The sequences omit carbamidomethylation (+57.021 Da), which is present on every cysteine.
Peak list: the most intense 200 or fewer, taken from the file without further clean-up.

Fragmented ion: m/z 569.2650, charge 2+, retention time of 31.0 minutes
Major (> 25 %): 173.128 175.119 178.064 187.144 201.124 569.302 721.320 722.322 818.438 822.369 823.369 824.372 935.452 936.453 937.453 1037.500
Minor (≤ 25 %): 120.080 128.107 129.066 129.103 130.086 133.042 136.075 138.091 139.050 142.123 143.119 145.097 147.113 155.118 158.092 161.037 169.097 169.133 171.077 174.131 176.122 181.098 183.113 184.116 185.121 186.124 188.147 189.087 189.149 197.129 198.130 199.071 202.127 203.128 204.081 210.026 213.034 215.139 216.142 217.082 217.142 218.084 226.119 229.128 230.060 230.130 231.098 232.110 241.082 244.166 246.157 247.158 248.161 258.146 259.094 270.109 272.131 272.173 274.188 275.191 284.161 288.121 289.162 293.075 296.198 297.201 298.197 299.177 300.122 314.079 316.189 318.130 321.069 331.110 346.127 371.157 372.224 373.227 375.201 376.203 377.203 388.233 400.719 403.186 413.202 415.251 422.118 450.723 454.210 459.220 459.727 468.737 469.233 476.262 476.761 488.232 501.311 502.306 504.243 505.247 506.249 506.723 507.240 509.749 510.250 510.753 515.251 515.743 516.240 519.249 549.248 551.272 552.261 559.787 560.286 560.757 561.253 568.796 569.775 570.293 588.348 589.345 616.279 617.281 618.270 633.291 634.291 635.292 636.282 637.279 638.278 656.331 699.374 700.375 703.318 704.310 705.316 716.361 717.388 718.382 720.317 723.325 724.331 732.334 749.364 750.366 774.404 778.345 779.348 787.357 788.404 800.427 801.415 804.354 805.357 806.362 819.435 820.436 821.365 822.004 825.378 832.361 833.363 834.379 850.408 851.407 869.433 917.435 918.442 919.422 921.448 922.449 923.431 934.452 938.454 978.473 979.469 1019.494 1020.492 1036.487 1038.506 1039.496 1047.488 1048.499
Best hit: TDATLSCDVR (probable, 90%)
PTMs: only the fixed ones | Elemental formula: C44H76N14O19S | Calculated mass: 1136.5132 Da | Source protein: Nectin-2 (NECTIN2, Q92692) | Protein's organism: Homo sapiens | Precursor neutral mass: 1136.515 Da
Peak identities:
133.042: immonium C(cam)
158.092: y1-NH3
175.119: y1
176.122: y1 13C
189.087: a2
199.071: b2-H2O
217.082: b2
218.084: b2 13C
270.109: b3-H2O
274.188: y2
275.191: y2 13C
288.121: b3
371.157: b4-H2O
549.248: y4
560.757: prec-NH3(2+)
618.270: y5-H2O
636.282: y5
637.279: y5 13C
638.278: y5 13C2
732.334: y6-NH3
749.364: y6
750.366: y6 13C
850.408: y7
851.407: y7 13C
921.448: y8
922.449: y8 13C
1036.487: y9
Another precursor seems to contribute: CCTESLVNR (2+), giving y2 289.162, b2 321.069, y3 388.233, b3 422.118, y5 588.348, y6 717.388, y7 818.438, y8 978.473

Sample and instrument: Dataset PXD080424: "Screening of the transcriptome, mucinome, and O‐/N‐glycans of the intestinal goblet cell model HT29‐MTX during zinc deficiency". Sample organism: Homo sapiens. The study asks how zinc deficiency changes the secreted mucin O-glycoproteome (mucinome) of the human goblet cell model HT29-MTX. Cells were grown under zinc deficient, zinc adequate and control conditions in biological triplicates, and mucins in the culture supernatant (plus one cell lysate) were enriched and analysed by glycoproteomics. The digestion used trypsin. Recorded with HCD fragmentation (instrument: Orbitrap Eclipse).